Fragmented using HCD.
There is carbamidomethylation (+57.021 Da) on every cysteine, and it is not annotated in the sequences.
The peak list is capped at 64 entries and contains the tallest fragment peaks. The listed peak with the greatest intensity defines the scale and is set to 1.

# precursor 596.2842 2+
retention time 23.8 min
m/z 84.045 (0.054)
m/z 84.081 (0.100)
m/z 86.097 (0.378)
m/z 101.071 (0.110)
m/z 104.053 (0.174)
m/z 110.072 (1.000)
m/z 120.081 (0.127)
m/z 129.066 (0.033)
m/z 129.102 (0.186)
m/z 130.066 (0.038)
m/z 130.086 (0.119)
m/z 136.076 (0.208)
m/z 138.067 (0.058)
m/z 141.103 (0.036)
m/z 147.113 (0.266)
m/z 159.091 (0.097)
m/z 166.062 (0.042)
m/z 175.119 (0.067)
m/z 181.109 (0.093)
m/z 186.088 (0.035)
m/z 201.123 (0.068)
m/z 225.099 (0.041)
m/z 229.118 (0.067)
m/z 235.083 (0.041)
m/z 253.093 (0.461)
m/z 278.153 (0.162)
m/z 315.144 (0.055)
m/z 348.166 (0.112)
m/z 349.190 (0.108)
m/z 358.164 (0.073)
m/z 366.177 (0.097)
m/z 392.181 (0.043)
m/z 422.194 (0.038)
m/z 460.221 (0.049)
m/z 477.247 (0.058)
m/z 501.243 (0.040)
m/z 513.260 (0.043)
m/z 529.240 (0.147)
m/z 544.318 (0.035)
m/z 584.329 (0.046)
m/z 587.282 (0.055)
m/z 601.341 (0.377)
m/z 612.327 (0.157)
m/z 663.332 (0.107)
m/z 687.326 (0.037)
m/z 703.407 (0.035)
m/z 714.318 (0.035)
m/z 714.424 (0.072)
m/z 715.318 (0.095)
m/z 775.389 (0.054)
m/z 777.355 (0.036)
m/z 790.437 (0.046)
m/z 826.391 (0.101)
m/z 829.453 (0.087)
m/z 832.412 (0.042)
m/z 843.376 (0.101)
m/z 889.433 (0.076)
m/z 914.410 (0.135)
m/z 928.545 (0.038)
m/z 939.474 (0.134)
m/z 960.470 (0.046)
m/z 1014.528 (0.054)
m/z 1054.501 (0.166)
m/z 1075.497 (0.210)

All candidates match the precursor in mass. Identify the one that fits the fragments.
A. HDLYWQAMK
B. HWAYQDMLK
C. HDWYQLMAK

Choose A, HDLYWQAMK.

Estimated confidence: confident
Labelled peaks:
84.045 → imm Q-NH3
84.081 → imm K-NH3
86.097 → imm L/I
101.071 → imm Q
104.053 → imm M
110.072 → imm H
129.102 → y1-H2O
130.086 → y1-NH3
136.076 → imm Y
147.113 → y1
159.091 → imm W
201.123 → internal-DL-CO
225.099 → a2
229.118 → internal-DL
235.083 → b2-H2O
253.093 → b2
278.153 → y2
315.144 → internal-WQ
348.166 → b3-H2O
349.190 → y3
358.164 → b5 2+
366.177 → b3
392.181 → internal-DLY
422.194 → b6 2+
460.221 → y4-NH3
477.247 → y4
501.243 → a4
529.240 → b4
587.282 → prec-H2O 2+
663.332 → y5
687.326 → a5
715.318 → b5
826.391 → y6
843.376 → b6
914.410 → b7
939.474 → y7
1054.501 → y8
Probable second peptide in the scan: RPCVVYGGADIGQQIR/3 at m/z 596.98, with y1 175.119, b4 513.260, y4 544.318, y5 601.341, b5 612.327, y6 714.424, b6 775.389, y7 829.453, b7 832.412, b8 889.433, b9 960.470, y10 1014.528, b10 1075.497